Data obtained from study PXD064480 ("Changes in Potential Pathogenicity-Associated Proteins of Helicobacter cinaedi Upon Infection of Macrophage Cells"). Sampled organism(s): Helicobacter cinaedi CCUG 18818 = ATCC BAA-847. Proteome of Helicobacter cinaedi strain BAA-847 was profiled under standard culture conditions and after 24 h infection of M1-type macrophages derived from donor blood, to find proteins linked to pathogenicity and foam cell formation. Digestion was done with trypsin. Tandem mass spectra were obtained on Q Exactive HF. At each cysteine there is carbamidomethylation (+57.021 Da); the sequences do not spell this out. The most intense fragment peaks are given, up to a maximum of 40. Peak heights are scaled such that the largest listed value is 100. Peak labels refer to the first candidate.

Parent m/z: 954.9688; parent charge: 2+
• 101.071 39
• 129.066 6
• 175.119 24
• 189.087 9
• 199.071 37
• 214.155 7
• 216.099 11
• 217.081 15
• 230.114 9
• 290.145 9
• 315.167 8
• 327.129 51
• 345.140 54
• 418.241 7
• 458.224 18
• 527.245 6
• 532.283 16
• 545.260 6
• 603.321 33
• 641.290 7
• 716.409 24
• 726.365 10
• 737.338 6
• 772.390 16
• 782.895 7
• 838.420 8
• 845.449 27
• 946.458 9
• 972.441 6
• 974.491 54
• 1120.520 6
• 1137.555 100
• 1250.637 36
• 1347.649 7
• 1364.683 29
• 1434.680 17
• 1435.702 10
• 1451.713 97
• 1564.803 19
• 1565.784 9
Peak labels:
ion	m/z
y1	175.119
y2	290.145
y3	418.241
y4	532.283
y5	603.321
y6	716.409
y7	845.449
y8	974.491
y9	1137.555
y10	1250.637
y11	1364.683
y12	1451.713
y12^2	726.365
y13	1564.803
y13^2	782.895
b2	217.081
b3	345.140
b4	458.224
b5	545.260
b7	772.390
y9-NH3	1120.520
y11-NH3	1347.649
y12-NH3	1434.680
y14-NH3^2	838.420
b2-H2O	199.071
b3-H2O	327.129
b5-H2O	527.245
b6-H2O	641.290
a2	189.087
precursor-NH3^2	946.458
int. TQ	230.114
int. ISN	315.167
imm Q	101.071
Interpretation: DTQISNLYEEIANKDR
Confidence: very strong
Mods: none
Elemental formula: C80H129N23O31
Explained intensity: 94%
Cleavages seen: 14 of 15
Source protein: DUF904 domain-containing protein (HCBAA847_0526, A0AAI8MLH7)
Residues whose order the peaks leave open: D1-T2